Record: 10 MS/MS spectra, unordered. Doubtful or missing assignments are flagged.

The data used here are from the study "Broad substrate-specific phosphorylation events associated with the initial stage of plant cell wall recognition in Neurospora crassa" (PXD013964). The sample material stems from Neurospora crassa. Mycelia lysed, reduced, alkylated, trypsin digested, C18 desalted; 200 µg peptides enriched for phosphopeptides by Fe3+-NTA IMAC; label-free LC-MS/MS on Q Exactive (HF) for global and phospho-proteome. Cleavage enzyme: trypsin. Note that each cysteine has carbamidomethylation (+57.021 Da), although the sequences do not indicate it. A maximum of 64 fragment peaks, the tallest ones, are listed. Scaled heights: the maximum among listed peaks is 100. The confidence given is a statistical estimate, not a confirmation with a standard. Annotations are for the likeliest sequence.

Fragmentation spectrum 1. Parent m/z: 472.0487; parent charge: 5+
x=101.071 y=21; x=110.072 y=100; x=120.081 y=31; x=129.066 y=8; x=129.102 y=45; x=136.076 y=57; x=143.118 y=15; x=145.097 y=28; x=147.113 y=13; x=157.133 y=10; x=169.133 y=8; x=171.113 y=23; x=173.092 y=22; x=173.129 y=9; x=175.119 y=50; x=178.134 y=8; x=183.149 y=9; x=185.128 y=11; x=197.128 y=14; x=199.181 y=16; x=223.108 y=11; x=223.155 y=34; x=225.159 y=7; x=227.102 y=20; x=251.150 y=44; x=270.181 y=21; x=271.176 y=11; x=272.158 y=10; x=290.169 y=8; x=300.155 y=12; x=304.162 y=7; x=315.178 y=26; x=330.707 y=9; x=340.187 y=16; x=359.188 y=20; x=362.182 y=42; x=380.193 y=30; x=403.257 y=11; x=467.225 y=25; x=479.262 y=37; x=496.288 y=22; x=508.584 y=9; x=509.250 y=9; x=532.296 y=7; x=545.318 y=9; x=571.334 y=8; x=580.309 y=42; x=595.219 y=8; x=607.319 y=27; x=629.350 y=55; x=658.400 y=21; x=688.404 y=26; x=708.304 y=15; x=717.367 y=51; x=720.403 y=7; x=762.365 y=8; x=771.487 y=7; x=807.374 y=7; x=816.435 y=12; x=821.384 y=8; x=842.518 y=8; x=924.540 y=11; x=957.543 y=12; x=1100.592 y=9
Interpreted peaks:
| m/z | ion |
|---|---|
| 175.119 | y(1) +R |
| 304.162 | y(2) +E |
| 467.225 | y(3) +Y |
| 580.309 | y(4) +L |
| 717.367 | y(5) +H |
| 359.188 | y(5)^2 |
| 816.435 | y(6) +V |
| 1100.592 | y(9) +GNI |
| 762.365 | y(13)^2 |
| 508.584 | y(13)^3 |
| 251.150 | b(2) +HI |
| 380.193 | b(3) +E |
| 479.262 | b(4) +V |
| 607.319 | b(5) +Q |
| 720.403 | b(6) +L |
| 362.182 | b(3)-H2O |
| 223.155 | a(2) |
| 143.118 | int(LG-CO) |
| 171.113 | int(LG) |
| 101.071 | imm Q |
| 110.072 | imm H |
| 136.076 | imm Y |
Peptide: HIEVQLLGDNHGNIVHLYER, 0.99
Modified residues: none; Precursor error: -0.5 ppm; Observed mass: 2355.207 Da

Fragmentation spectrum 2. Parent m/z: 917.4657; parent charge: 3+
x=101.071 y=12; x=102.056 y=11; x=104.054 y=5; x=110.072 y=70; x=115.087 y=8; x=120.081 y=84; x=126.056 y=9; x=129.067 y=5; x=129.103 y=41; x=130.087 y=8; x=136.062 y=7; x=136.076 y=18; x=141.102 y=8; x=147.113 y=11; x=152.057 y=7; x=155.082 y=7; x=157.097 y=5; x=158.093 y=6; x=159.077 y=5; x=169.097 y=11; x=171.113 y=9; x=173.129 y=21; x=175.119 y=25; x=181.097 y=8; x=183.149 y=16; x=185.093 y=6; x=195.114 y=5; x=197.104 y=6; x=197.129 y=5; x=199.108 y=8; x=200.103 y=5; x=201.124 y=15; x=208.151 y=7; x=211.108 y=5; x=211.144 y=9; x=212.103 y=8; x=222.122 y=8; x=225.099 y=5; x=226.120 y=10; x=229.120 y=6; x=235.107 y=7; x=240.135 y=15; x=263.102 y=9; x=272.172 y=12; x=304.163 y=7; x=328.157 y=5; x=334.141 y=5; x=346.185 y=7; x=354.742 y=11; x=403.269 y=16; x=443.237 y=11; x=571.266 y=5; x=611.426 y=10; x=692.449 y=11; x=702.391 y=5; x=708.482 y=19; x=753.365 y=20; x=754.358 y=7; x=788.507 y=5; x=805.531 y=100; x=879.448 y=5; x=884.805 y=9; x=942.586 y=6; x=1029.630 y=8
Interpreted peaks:
| m/z | ion |
|---|---|
| 175.119 | y(1) +R |
| 200.103 | b(2) +QA |
| 328.157 | b(4) +GA |
| 158.093 | y(1)-NH3 |
| 101.071 | a(1) |
| 884.805 | precursor-H3PO4^3 |
| 110.072 | imm H |
| 120.081 | imm F |
| 136.076 | imm Y |
Peptide: QAGASLATQLALAY(+79.97)AIHKS(+79.97)FIFIR, 0.15 or QAGAS(+79.97)LATQLALAY(+79.97)AIHKSFIFIR, 0.15 or QAGAS(+79.97)LAT(+79.97)QLALAYAIHKSFIFIR, 0.10 or QAGAS(+79.97)LATQLALAYAIHKS(+79.97)FIFIR, 0.10
The peaks do not settle the modification site.
Observed mass: 2749.375 Da

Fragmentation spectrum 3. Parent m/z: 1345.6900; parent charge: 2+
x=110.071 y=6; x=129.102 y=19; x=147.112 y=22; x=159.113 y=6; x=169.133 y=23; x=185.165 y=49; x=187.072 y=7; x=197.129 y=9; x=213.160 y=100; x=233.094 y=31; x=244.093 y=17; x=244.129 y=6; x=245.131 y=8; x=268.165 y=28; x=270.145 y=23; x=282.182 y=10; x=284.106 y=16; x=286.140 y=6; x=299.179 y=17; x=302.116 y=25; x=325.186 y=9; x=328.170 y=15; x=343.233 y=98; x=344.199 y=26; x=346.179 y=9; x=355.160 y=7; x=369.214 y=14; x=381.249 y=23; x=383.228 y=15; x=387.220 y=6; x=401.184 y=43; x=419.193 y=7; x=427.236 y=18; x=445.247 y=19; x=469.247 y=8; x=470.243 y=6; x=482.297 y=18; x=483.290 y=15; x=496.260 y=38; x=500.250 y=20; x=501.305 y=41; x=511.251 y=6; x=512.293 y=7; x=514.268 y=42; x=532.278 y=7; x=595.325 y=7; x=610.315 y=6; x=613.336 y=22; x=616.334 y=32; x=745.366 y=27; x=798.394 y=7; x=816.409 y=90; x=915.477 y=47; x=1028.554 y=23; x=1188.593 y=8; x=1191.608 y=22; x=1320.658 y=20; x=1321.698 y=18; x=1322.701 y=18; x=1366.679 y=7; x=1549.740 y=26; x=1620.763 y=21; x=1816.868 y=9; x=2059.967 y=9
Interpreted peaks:
| m/z | ion |
|---|---|
| 147.112 | y(1) +K |
| 343.233 | y(3) +PV |
| 501.305 | y(5) +GT |
| 616.334 | y(6) +D |
| 745.366 | y(7) +E |
| 816.409 | y(8) +A |
| 915.477 | y(9) +V |
| 1028.554 | y(10) +L |
| 1191.608 | y(11) +Y |
| 1320.658 | y(12) +E |
| 213.160 | b(2) +VI |
| 344.199 | b(3) +M |
| 445.247 | b(4) +T |
| 532.278 | b(5) +S |
| 129.102 | y(1)-H2O |
| 483.290 | y(5)-H2O |
| 798.394 | y(8)-H2O |
| 427.236 | b(4)-H2O |
| 514.268 | b(5)-H2O |
| 613.336 | b(6)-H2O |
| 185.165 | a(2) |
| 169.133 | int(PV-CO) |
| 187.072 | int(GE) |
| 197.129 | int(PV) |
| 233.094 | int(MT) |
| 244.093 | int(GEG) |
| 244.129 | int(SVG) |
| 245.131 | int(IM) |
| 268.165 | int(PVA) |
| 286.140 | int(VGE) |
| 325.186 | int(GPVA) |
| 328.170 | int(IMT-H2O) |
| 346.179 | int(IMT) |
| 369.214 | int(PVAT) |
| 419.193 | int(MTSV) |
Peptide: VIMTSVGEGPVATQEYLVAEDGTPVK, 0.99
Modified residues: none; Precursor error: +5.0 ppm; Observed mass: 2689.365 Da

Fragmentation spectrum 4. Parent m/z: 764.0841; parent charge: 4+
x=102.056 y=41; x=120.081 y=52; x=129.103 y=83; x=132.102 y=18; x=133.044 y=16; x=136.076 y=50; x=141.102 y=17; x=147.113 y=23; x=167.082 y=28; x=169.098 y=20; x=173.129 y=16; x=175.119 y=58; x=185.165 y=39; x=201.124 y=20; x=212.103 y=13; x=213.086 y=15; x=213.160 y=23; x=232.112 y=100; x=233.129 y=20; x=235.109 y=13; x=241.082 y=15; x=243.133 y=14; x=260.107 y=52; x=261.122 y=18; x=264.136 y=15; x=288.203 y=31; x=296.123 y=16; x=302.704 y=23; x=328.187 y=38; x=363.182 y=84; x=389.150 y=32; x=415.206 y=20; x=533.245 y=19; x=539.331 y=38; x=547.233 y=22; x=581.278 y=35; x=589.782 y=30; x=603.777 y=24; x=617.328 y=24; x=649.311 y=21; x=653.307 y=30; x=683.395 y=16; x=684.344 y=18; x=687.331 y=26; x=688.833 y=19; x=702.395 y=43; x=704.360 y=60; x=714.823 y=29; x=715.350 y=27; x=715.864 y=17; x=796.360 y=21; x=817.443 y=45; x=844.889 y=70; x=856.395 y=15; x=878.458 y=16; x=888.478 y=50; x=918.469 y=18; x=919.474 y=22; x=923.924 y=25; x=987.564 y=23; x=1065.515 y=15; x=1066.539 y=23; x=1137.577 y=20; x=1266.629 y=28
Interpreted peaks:
| m/z | ion |
|---|---|
| 175.119 | y(1) +R |
| 363.182 | y(3) +GM |
| 856.395 | y(8) |
| 649.311 | y(13)^2 |
| 714.823 | y(14)^2 +M |
| 796.360 | y(15)^2 +Y |
| 844.889 | y(16)^2 +P |
| 923.924 | y(18)^2 +SA |
| 415.206 | b(5) |
| 581.278 | b(7)-H3PO4 |
| 136.076 | imm Y |
Peptide: GGSGRPS(+79.97)PPNGYSAPYMNGGGRPSPPDGMR, 0.80 or GGSGRPSPPNGY(+79.97)SAPYMNGGGRPSPPDGMR, 0.10
The peaks do not settle the modification site.
Observed mass: 3052.307 Da

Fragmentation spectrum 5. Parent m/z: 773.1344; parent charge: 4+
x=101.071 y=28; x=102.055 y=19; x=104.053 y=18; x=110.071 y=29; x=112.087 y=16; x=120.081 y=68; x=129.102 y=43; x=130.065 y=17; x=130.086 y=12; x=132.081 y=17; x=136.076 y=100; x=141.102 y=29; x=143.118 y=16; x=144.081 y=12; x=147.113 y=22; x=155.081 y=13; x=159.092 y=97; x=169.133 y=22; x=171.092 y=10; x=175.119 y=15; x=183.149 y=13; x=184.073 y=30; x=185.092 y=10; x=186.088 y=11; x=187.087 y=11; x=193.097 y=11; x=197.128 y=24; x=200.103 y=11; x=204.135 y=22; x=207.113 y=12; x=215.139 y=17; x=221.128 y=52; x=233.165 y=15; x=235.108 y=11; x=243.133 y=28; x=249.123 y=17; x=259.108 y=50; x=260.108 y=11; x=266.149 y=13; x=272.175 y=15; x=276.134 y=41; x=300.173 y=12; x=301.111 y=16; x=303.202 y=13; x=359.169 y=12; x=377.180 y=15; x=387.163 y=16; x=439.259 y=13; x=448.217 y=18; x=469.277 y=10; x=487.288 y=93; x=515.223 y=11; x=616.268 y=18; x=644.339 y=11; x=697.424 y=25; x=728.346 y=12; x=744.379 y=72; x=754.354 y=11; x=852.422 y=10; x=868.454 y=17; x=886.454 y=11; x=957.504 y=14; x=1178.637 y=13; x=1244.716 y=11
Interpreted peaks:
| m/z | ion |
|---|---|
| 147.113 | y(1) +K |
| 204.135 | y(2) +G |
| 303.202 | y(3) +V |
| 487.288 | y(5) +PS |
| 697.424 | y(7) +PL |
| 249.123 | b(2) +TF |
| 377.180 | b(3) +Q |
| 448.217 | b(4) +A |
| 644.339 | b(6) +PV |
| 886.454 | b(8) +LE |
| 957.504 | b(9) +A |
| 129.102 | y(1)-H2O |
| 130.086 | y(1)-NH3 |
| 469.277 | y(5)-H2O |
| 359.169 | b(3)-H2O |
| 868.454 | b(8)-H2O |
| 221.128 | a(2) |
| 101.071 | imm Q |
| 102.055 | imm E |
| 104.053 | imm M |
| 110.071 | imm H |
| 120.081 | imm F |
| 136.076 | imm Y |
Peptide: TFQAPVLEAYAMTEAAHQMTSNPLPSVGK, 0.90
Modified residues: none; Precursor error: +2.8 ppm; Observed mass: 3088.508 Da

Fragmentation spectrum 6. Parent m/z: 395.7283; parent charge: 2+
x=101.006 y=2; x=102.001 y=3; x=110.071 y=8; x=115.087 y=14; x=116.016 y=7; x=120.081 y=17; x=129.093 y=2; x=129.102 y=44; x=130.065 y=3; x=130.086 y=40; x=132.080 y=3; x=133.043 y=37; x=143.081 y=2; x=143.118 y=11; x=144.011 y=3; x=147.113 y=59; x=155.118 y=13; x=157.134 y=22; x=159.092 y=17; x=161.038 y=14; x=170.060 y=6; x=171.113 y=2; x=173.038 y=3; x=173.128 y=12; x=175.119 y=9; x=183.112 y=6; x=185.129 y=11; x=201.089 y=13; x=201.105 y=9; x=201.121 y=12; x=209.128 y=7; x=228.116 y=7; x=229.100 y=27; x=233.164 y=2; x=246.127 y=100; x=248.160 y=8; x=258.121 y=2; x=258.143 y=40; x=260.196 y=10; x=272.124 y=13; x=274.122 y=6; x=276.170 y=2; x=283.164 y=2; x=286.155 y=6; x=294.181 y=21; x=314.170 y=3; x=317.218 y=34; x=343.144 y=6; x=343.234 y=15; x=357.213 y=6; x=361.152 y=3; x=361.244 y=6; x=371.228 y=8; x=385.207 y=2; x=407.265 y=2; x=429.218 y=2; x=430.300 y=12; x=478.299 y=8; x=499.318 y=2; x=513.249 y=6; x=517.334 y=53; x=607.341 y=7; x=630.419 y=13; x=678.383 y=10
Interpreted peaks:
| m/z | ion |
|---|---|
| 147.113 | y(1) +K |
| 260.196 | y(2) +I |
| 317.218 | y(3) +G |
| 430.300 | y(4) +L |
| 517.334 | y(5) +S |
| 630.419 | y(6) +L |
| 274.122 | b(2) +CL |
| 361.152 | b(3) +S |
| 129.102 | y(1)-H2O |
| 130.086 | y(1)-NH3 |
| 499.318 | y(5)-H2O |
| 343.144 | b(3)-H2O |
| 513.249 | b(5)-H2O |
| 133.043 | a(1) |
| 246.127 | a(2) |
| 143.118 | int(LG-CO) |
| 171.113 | int(LG) |
| 173.128 | int(LS-CO) |
| 183.112 | int(LS-H2O) |
| 201.121 | int(LS) |
| 258.143 | int(SLG) |
| 371.228 | int(LSLG) |
Peptide: CLSLGIK, 0.99
Modified residues: only the fixed ones; Precursor error: +0.2 ppm; Observed mass: 789.442 Da

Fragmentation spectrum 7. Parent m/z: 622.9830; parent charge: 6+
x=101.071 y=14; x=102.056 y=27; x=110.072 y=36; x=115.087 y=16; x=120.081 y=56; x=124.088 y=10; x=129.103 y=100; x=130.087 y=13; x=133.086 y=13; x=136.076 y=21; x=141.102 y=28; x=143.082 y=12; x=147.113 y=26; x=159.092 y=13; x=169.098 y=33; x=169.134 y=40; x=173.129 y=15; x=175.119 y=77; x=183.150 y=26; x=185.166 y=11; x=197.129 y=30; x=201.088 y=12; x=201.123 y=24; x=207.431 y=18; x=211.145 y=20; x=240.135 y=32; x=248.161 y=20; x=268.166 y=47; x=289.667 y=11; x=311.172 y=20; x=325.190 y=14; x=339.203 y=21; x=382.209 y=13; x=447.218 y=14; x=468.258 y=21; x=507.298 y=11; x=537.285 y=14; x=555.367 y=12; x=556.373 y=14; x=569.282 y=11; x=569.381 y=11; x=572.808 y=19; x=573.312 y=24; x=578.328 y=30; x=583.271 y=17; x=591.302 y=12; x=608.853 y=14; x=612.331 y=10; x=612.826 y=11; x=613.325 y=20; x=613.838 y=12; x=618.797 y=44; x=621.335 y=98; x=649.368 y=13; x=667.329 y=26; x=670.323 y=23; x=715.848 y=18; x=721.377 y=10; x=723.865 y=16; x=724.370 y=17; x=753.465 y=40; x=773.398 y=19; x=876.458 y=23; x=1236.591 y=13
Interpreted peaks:
| m/z | ion |
|---|---|
| 175.119 | y(1) +R |
| 670.323 | y(12)^2 |
| 447.218 | y(12)^3 |
| 583.271 | b(11)^2 |
| 1236.591 | b(12) +A |
| 618.797 | b(12)^2 |
| 667.329 | b(13)^2 +P |
| 723.865 | b(14)^2 +L |
| 773.398 | b(15)^2 +V |
| 537.285 | y(10)-H3PO4^2 |
| 572.808 | y(11)-H3PO4^2 |
| 621.335 | y(12)-H3PO4^2 |
| 721.377 | y(14)-H3PO4^2 |
| 876.458 | y(18)-H3PO4^2 |
| 211.145 | b(2)-NH3 |
| 268.166 | b(3)-NH3 |
| 382.209 | b(4)-H2O |
| 240.135 | int(AAP) |
| 311.172 | int(AAPA) |
| 339.203 | int(PVAA) |
| 102.056 | imm E |
| 110.072 | imm H |
| 573.312 | y(11)-H3PO4^2+i |
| 724.370 | b(14)^2+i |
Peptide: VKGDLGHEAEEAPLVPVAAPAAAAEPAASRVS(+79.97)STLDR, 0.40 or VKGDLGHEAEEAPLVPVAAPAAAAEPAAS(+79.97)RVSSTLDR, 0.35 or VKGDLGHEAEEAPLVPVAAPAAAAEPAASRVSS(+79.97)TLDR, 0.10
The peaks do not settle the modification site.
Observed mass: 3731.854 Da

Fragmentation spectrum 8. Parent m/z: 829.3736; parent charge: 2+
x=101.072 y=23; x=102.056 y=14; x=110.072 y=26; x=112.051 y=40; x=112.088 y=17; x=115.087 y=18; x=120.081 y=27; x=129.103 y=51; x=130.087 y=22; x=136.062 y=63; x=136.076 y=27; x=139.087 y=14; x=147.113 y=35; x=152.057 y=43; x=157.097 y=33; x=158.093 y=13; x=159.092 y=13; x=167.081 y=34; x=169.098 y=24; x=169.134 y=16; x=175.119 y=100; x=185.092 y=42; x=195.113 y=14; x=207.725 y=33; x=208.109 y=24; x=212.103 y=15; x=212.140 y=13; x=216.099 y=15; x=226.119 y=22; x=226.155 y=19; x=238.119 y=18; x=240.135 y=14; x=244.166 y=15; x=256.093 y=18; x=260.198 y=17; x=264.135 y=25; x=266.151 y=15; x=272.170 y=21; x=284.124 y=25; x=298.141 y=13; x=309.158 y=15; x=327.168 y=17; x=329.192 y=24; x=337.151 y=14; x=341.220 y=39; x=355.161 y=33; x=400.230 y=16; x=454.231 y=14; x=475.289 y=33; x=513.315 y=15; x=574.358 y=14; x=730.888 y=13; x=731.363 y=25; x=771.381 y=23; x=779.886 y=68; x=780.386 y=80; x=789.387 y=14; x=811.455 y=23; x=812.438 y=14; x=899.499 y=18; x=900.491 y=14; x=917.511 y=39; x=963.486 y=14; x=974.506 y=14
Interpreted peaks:
| m/z | ion |
|---|---|
| 147.113 | y(1) +K |
| 260.198 | y(2) +L |
| 475.289 | y(4) +SQ |
| 574.358 | y(5) +V |
| 917.511 | y(8) +TNQ |
| 129.103 | y(1)-H2O |
| 130.087 | y(1)-NH3 |
| 899.499 | y(8)-H2O |
| 780.386 | precursor-H3PO4^2 |
| 101.072 | imm Q |
Peptide: GSSS(+79.97)ADGVTNQVSQLK, 0.60 or GSS(+79.97)SADGVTNQVSQLK, 0.20 or GS(+79.97)SSADGVTNQVSQLK, 0.05
The peaks do not settle the modification site.
Observed mass: 1656.733 Da

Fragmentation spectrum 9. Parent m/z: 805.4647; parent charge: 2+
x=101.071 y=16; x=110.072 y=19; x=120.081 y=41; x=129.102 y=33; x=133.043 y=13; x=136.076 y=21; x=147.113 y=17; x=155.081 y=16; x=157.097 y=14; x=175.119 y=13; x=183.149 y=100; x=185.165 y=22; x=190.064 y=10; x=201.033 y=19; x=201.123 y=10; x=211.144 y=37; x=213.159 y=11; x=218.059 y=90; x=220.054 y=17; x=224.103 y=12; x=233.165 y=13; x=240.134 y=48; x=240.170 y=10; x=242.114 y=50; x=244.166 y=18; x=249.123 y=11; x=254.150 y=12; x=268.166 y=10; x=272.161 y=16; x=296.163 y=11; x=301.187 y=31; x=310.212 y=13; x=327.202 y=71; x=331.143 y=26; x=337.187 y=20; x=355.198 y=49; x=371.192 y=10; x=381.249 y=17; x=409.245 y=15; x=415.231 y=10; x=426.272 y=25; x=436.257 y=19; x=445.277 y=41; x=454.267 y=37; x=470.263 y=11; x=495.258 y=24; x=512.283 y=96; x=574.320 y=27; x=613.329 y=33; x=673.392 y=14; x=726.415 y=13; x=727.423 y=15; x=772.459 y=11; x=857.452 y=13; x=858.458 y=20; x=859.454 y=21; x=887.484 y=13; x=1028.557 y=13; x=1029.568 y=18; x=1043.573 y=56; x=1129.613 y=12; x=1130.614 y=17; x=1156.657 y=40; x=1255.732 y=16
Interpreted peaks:
| m/z | ion |
|---|---|
| 147.113 | y(1) +K |
| 445.277 | y(4) +GQL |
| 574.320 | y(5) +E |
| 673.392 | y(6) +V |
| 772.459 | y(7) +V |
| 887.484 | y(8) +D |
| 1043.573 | y(10) +GV |
| 1156.657 | y(11) +I |
| 1255.732 | y(12) +V |
| 242.114 | b(3) +SGP |
| 355.198 | b(4) +I |
| 454.267 | b(5) +V |
| 129.102 | y(1)-H2O |
| 224.103 | b(3)-H2O |
| 337.187 | b(4)-H2O |
| 436.257 | b(5)-H2O |
| 327.202 | a(4) |
| 426.272 | a(5) |
| 268.166 | int(GPI) |
| 310.212 | int(PIV) |
| 371.192 | int(GVDV) |
| 101.071 | imm Q |
Peptide: SGPIVIGVDVVEGQLK, 0.99
Modified residues: none; Precursor error: +3.8 ppm; Observed mass: 1608.915 Da

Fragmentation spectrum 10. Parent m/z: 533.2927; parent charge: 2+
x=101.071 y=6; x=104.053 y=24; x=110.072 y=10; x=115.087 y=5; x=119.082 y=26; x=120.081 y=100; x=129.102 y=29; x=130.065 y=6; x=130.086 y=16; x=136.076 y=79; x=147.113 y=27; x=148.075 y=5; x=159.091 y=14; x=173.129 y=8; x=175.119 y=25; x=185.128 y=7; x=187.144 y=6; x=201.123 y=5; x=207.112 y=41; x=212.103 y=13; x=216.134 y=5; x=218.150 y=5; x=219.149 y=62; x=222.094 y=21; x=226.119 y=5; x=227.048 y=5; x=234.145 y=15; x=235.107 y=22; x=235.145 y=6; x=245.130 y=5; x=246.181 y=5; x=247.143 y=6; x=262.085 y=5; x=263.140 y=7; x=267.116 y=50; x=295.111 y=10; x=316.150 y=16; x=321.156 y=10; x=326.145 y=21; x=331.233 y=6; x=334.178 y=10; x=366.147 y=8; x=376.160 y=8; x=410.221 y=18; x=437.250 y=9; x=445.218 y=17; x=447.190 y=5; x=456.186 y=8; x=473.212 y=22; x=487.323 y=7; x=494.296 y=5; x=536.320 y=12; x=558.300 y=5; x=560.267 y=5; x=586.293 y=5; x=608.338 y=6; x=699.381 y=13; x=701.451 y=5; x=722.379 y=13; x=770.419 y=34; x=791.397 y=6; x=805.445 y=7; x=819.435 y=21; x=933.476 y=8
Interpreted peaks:
| m/z | ion |
|---|---|
| 147.113 | y(1) +K |
| 234.145 | y(2) +S |
| 494.296 | y(4) +FI |
| 608.338 | y(5) +N |
| 722.379 | y(6) +N |
| 819.435 | y(7) +P |
| 410.221 | y(7)^2 |
| 247.143 | b(2) +FV |
| 129.102 | y(1)-H2O |
| 130.086 | y(1)-NH3 |
| 216.134 | y(2)-H2O |
| 219.149 | a(2) |
| 326.145 | int(PNN) |
| 376.160 | int(NNF) |
| 473.212 | int(PNNF) |
| 586.293 | int(PNNFI) |
| 120.081 | imm F |
Peptide: FVPNNFISK, 0.99
Modified residues: none; Precursor error: +5.0 ppm; Observed mass: 1064.571 Da